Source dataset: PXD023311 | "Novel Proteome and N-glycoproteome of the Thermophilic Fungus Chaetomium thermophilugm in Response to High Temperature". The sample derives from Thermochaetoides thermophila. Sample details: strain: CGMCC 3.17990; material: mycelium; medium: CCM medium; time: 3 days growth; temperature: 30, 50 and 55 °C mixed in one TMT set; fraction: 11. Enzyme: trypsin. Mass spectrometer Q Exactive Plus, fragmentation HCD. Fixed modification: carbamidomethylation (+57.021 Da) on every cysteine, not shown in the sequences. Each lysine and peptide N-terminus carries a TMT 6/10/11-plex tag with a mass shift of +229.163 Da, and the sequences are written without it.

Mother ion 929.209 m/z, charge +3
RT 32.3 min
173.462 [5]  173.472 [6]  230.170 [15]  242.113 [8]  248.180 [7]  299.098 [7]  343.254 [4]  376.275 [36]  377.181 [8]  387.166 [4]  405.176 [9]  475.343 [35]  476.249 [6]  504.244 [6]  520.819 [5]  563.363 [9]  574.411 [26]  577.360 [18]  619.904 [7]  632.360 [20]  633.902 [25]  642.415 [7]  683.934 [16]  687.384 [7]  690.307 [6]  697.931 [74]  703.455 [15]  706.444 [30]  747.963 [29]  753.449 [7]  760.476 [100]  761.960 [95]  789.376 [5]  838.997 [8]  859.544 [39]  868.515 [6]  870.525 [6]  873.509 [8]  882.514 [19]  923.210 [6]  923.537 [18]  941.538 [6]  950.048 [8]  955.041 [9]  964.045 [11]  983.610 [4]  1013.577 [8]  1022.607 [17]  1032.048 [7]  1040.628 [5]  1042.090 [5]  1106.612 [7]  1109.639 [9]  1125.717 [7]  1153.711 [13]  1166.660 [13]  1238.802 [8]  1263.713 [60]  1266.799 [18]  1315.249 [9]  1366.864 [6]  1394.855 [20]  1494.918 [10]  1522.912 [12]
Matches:
1) LLREELGLLQQPGSYVGEVVK [99%]
Chemical formula: C121[13C]8H215N29[15N]2O36
Calculated monoisotopic mass: 2784.6155 Da
Bonds covered: 17 of 20
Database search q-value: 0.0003
Protein: 26S proteasome regulatory subunit 8 homolog (CTHT_0007690, G0RYS1)
Position in protein: 41-61
Taxon: Chaetomium thermophilum
Order taken from the database: L2-E5
Marked peaks: 376.275 (y1); 475.343 (y2); 574.411 (y3); 703.455 (y4); 760.476 (y5); 859.544 (y6); 1022.607 (y7); 1109.639 (y8); 1166.660 (y9); 1263.713 (y10); 632.360 (y10++); 873.509 (y14++); 343.254 (b1); 870.525 (b5); 983.610 (b6); 1040.628 (b7); 520.819 (b7++); 1153.711 (b8); 577.360 (b8++); 1266.799 (b9); 633.902 (b9++); 1394.855 (b10); 697.931 (b10++); 1522.912 (b11); 761.960 (b11++); 838.997 (b13++); 882.514 (b14++); 964.045 (b15++); 1013.577 (b16++); 1042.090 (b17++); 1106.612 (b18++); 687.384 (y11-H2O++); 950.048 (y16-NH3++); 753.449 (b11-NH3++); 955.041 (b15-H2O++); 1125.717 (a8); 1238.802 (a9); 1366.864 (a10); 1494.918 (a11); 923.210 (p-H2O+++); 923.537 (p-NH3+++); 242.113 (int PGS); 405.176 (int PGSY); 504.244 (int PGSYV); 230.170 (tag ion)